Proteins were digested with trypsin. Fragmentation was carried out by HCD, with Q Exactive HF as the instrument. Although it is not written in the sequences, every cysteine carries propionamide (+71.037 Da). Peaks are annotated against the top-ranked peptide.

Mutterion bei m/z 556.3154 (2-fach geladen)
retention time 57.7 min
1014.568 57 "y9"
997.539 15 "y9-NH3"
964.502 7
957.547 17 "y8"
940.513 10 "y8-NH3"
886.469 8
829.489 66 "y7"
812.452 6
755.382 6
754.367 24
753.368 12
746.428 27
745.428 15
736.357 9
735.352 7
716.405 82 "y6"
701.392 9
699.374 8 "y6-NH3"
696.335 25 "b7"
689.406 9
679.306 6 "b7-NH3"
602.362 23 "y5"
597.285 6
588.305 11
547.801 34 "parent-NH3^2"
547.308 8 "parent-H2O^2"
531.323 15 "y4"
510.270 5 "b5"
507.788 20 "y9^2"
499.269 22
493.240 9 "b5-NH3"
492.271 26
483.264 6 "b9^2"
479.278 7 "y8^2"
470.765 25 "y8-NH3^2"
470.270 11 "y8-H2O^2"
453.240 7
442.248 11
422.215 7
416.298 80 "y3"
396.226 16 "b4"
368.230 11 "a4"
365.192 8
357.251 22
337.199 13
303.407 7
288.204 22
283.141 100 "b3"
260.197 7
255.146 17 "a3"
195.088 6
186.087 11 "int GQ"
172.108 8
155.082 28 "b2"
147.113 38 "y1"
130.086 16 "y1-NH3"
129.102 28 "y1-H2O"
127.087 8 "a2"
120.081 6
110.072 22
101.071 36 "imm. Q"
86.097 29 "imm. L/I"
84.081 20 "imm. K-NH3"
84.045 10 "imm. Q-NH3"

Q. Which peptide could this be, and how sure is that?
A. PGQLNADLRK (0.99)

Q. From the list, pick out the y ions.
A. y1, y3, y4, y5, y6, y7, y8 and y9.